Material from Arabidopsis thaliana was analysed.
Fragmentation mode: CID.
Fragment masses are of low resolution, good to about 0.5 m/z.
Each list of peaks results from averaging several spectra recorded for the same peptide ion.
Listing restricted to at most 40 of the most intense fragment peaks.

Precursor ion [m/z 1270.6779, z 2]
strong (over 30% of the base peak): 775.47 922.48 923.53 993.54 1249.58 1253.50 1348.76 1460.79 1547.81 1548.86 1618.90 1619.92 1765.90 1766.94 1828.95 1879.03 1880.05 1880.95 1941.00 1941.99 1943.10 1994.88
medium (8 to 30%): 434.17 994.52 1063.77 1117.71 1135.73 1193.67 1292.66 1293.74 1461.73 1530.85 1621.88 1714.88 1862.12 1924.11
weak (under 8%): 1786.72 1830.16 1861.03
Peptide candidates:
- (itraq8)-ELDLFASLVNC(cam)FNLPGLASR	high, 90%
Modified residues: an iTRAQ 8-plex tag on the N-terminus and carbamidomethylation on C11
Matched intensity: 74%
Bond coverage: 9 of 19
From protein: Isocitrate dehydrogenase [NAD] regulatory subunit 2, mitochondrial (IDH2, P93032)
Order taken from the database: L2-D3, N10-L14, P15-R20
Peak labels:
  1460.79 y13
  1547.81 y14
  1618.90 y15
  1765.90 y16
  1879.03 y17
  434.17 b1
  775.47 b4
  922.48 b5
  993.54 b6
  1193.67 b8
  1292.66 b9
  1941.00 b14
  1530.85 y14-NH3
  1861.03 y17-H2O
  1924.11 b14-NH3
  923.53 b5 M+1
  994.52 b6 M+1
  1293.74 b9 M+1
  1461.73 y13 M+1
  1548.86 y14 M+1
  1619.92 y15 M+1
  1766.94 y16 M+1
  1880.05 y17 M+1
  1941.99 b14 M+1